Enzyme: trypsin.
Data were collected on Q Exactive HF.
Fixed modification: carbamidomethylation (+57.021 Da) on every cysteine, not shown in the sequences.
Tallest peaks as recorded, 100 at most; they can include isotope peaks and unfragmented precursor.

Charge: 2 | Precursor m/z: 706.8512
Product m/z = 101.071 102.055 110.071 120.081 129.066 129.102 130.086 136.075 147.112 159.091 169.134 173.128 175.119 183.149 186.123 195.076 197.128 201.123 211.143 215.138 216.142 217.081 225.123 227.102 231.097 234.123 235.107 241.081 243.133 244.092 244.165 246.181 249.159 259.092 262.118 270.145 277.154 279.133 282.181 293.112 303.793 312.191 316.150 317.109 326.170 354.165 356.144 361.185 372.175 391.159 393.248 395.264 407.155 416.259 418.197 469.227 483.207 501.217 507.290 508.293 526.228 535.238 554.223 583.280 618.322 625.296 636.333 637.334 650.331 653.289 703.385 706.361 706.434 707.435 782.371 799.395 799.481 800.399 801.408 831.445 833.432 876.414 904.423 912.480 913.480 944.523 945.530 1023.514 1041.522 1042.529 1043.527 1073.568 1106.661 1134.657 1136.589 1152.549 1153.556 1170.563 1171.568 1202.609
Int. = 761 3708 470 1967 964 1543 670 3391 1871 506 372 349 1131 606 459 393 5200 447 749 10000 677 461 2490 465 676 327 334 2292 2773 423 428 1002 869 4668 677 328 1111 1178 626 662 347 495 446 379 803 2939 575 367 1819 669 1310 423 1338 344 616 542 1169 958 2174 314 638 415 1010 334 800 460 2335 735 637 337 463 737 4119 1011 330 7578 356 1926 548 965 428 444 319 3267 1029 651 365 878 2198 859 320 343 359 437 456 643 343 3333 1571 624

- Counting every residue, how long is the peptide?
  The peptide is 11 residues long.

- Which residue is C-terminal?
  Lysine, written K.

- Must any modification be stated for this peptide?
  No modification to report.

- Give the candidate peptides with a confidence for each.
  EIEEIYENFVK (prob. 0.99)

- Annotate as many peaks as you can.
  147.112 (y(1)+), 246.181 (y(2)+), 393.248 (y(3)+), 507.290 (y(4)+), 636.333 (y(5)+), 799.395 (y(6)+), 912.480 (y(7)+), 1041.522 (y(8)+), 1170.563 (y(9)+), 243.133 (b(2)+), 372.175 (b(3)+), 501.217 (b(4)+), 129.102 (y(1)-H2O+), 130.086 (y(1)-NH3+), 618.322 (y(5)-H2O+), 782.371 (y(6)-NH3+), 1023.514 (y(8)-H2O+), 1152.549 (y(9)-H2O+), 225.123 (b(2)-H2O+), 354.165 (b(3)-H2O+), 483.207 (b(4)-H2O+), 102.055 (a(1)+), 215.138 (a(2)+), 231.097 (internal-EE-CO), 234.123 (internal-NF-CO), 241.081 (internal-EE-H2O), 244.092 (internal-EN), 249.159 (internal-IY-CO), 259.092 (internal-EE), 262.118 (internal-NF), 277.154 (internal-IY), 293.112 (internal-YE), 361.185 (internal-NFV), 391.159 (internal-ENF), 407.155 (internal-YEN), 535.238 (internal-EEIY), 554.223 (internal-YENF), 120.081 (F immonium), 136.075 (Y immonium), 216.142 (a(2)+ isotope), 508.293 (y(4)+ isotope), 637.334 (y(5)+ isotope), 800.399 (y(6)+ isotope), 801.408 (y(6)+ 2nd isotope), 913.480 (y(7)+ isotope), 1042.529 (y(8)+ isotope), 1043.527 (y(8)+ 2nd isotope), 1153.556 (y(9)-H2O+ isotope), 1171.568 (y(9)+ isotope)